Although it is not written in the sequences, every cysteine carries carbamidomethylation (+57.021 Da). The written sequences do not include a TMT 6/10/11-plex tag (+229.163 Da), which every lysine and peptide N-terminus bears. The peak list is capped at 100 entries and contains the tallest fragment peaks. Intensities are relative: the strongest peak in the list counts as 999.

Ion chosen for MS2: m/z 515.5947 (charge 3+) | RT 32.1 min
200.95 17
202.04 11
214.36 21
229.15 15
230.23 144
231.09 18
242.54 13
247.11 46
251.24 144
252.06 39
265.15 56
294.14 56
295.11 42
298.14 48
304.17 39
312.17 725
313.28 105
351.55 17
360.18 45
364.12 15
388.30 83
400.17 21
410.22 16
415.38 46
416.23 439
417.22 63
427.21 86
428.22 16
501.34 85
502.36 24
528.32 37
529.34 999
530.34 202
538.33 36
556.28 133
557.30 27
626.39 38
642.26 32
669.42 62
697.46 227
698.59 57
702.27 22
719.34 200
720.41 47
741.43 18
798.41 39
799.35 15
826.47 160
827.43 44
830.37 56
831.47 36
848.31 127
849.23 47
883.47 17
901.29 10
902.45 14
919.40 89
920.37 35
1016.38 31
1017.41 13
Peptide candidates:
- WLPAEYEDHR: very high, 99%
Calculated monoisotopic mass: 1543.7622 Da
Error: +0.0 ppm
Share of listed intensity explained: 80%
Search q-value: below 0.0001
Organism: Mus musculus
Measured neutral mass: 1543.762 Da
Order taken from the database: H9-R10
Peak annotations: 294.14 = y2-H2O, 312.17 = y2, 360.18 = y5^2, 388.30 = a1, 416.23 = b1, 417.22 = b1 iso1, 427.21 = y3, 428.22 = y3 iso1, 501.34 = a2, 529.34 = b2, 530.34 = b2 iso1, 538.33 = y4-H2O, 556.28 = y4, 557.30 = y4 iso1, 626.39 = b3, 669.42 = a4, 697.46 = b4, 698.59 = b4 iso1, 702.27 = y5-NH3, 719.34 = y5, 720.41 = y5 iso1, 826.47 = b5, 827.43 = b5 iso1, 830.37 = y6-H2O, 831.47 = y6-H2O iso1, 848.31 = y6, 849.23 = y6 iso1, 919.40 = y7, 920.37 = y7 iso1, 1016.38 = y8, 1017.41 = y8 iso1

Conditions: Organism: Mus musculus. Proteins were subjected to digestion with trypsin. Measured on Orbitrap Eclipse. Fragment m/z values are accurate only to about 0.5.